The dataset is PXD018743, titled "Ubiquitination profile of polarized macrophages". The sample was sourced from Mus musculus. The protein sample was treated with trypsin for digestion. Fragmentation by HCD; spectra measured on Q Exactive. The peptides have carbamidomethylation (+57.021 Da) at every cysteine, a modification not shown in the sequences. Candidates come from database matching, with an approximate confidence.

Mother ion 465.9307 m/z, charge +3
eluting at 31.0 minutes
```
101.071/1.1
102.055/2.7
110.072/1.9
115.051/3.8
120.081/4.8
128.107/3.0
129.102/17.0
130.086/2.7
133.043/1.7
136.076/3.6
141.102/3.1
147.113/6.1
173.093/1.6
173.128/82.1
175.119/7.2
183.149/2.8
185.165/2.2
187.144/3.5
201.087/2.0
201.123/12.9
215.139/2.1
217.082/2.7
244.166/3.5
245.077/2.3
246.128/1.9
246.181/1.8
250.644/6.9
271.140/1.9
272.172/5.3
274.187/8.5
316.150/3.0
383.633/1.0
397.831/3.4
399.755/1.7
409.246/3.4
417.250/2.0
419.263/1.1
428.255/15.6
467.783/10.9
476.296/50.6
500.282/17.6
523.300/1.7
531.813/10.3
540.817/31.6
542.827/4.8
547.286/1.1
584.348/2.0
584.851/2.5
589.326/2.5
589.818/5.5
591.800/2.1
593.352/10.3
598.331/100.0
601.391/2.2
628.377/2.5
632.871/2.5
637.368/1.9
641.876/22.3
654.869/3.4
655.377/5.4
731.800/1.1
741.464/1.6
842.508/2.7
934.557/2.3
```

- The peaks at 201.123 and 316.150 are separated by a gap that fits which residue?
  Here the gap is 115.027, a match for aspartate (D) with its residue mass of 115.027.

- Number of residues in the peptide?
  11 amino acid residues.

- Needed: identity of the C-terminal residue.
  Arginine, written R.

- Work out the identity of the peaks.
  175.119 y1 +R; 272.172 y2 +P; 476.296 y7²⁺; 540.817 y8²⁺ +E; 598.331 y9²⁺ +D; 654.869 y10²⁺ +L; 201.123 b2 +SL; 316.150 b3 +D; 934.557 y7-NH3; 467.783 y7-NH3²⁺; 531.813 y8-H2O²⁺; 589.326 y9-H2O²⁺; 589.818 y9-NH3²⁺; 173.128 a2; 217.082 internal DE-CO; 245.077 internal DE; 102.055 imm. E

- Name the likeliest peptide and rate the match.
  SLDEPALK[+114.0429]RPR, probable

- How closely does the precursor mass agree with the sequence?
  Theory gives m/z 465.9283; the error is then +5.2 ppm.

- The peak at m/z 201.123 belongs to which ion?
  m/z 201.123 is identified as b2, representing the first 2 residues (SL), charge 1+.

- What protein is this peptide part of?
  Mediator of RNA polymerase II transcription subunit 16 (Med16, Q6PGF3), residues 400 to 410.